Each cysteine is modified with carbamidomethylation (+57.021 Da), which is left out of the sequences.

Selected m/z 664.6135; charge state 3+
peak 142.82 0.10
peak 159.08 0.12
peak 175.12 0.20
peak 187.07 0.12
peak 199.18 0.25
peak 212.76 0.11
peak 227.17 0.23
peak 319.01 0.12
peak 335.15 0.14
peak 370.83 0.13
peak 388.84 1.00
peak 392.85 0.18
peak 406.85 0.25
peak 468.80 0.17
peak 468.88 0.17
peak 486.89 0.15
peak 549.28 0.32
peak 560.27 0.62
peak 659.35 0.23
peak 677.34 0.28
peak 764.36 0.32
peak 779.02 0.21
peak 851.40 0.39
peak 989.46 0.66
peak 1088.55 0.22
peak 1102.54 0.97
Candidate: GTFSCIECGESSQTICR
Estimated confidence: 90%
Runners-up: none found
Mass error: +0.2 ppm
Share of listed intensity explained: 23%
Backbone bonds with an ion: 7 of 16
Neutral mass: 1990.819 Da
Residues whose order the peaks leave open: G1-T2, F3-E10, T14-I15
Fragment annotation:
mz,ion
175.12,y1
335.15,y2
549.28,y4
677.34,y5
764.36,y6
851.40,y7
159.08,b2

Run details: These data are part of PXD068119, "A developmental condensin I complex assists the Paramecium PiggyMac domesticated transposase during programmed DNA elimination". The sample analysed here came from Paramecium tetraurelia. The study asks how the Paramecium PiggyMac (Pgm) domesticated transposase and its PgmL partners are targeted during programmed DNA elimination. Proximity labelling proteomes of Pgm and PgmL4a revealed condensin I subunits, and immunoprecipitations of a developmental condensin tested its physical links to the cleavage machinery. The proteins underwent trypsin digestion. MS instrument: timsTOF Pro 2.